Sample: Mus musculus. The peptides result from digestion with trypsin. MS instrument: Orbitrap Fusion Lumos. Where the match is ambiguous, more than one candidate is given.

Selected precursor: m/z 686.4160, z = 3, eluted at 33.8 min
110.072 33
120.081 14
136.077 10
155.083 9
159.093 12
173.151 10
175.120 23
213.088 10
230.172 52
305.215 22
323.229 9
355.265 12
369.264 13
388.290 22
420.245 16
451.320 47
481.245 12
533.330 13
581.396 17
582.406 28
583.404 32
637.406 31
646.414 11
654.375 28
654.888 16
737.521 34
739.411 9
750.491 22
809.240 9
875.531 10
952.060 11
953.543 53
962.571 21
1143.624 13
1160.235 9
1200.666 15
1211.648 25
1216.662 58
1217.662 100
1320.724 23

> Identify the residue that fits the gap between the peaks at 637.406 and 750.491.
Between the peaks lies a gap of 113.085, matching leucine or isoleucine (L/I), for which the residue mass is 113.084.

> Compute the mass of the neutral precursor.
The m/z less the proton mass (1.00728), all multiplied by 3, is 2056.226 Da.

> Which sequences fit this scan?
(+304.21)-K(+304.21)PSSSPDLWK(+304.21)
Estimated confidence: confident

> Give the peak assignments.
451.320	y1 +K(+304.21)
637.406	y2 +W
750.491	y3 +L
962.571	y5 +PD
1320.724	y9
737.521	b1 +(+304.21)-K(+304.21)
369.264	b1++
654.375	b7++
159.093	imm(W)
305.215	tag ion

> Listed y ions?
y1, y2, y3, y5 and y9.

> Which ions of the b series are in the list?
b1 and b7.

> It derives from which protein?
Chromosome alignment-maintaining phosphoprotein 1 (Champ1, Q8K327), residues 430 to 439.